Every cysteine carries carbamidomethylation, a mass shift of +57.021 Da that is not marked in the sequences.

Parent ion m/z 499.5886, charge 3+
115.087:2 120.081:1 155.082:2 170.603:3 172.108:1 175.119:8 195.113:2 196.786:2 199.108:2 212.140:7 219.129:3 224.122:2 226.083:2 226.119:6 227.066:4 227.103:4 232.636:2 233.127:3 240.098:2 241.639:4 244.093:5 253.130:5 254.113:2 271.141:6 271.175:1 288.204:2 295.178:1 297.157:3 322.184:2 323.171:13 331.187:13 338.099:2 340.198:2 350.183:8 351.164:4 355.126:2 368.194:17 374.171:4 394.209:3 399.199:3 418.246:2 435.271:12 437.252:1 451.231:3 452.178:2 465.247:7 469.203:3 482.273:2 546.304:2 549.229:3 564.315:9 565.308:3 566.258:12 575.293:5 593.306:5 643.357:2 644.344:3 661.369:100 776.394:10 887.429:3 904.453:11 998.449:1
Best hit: QAAPPQQDPEFLR
Confidence: very strong, 99%
Modified residues: none | Mass error: +1.4 ppm | Share of listed intensity explained: 84% | Bond coverage: 10 of 12 | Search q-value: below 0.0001 | Taxon: Sordaria macrospora | Residues whose order the peaks leave open: Q1-A3
Peak identities: 661.369 y5 | 368.194 b4 | 331.187 y5(2+) | 323.171 int. PPQ | 435.271 y3 | 566.258 int. PPQQD | 904.453 y7 | 776.394 y6 | 564.315 y4 | 350.183 b4-18 | 175.119 y1 | 465.247 b5 | 226.119 int. PQ | 271.141 b3 | 253.130 b3-18 | 575.293 b6-18 | 244.093 int. QD | 593.306 b6 | 227.103 int. PE | 374.171 int. PEF | 351.164 b4-17 | 644.344 y5-17 | 887.429 y7-17 | 469.203 int. PQQD | 451.231 int. PPQQ | 394.209 int. APPQ | 565.308 a6 | 199.108 int. PE-28 | 418.246 y3-17 | 288.204 y2 | 643.357 y5-18 | 546.304 y4-18 | 340.198 a4 | 195.113 int. PP | 322.184 y5-18(2+) | 254.113 b3-17 | 120.081 immonium F | 437.252 a5 | 271.175 y2-17 | 172.108 a2

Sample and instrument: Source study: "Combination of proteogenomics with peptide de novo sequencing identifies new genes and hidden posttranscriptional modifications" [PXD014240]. Organism(s): Sordaria macrospora. Sample conditions: strain: R19027 (wild type); genotype: wild type; genome: PRJNA391581; material: mycelium; time: 7 days; medium: BMM liquid medium; method: trypsin digestion, pH 8. Proteolysis: trypsin.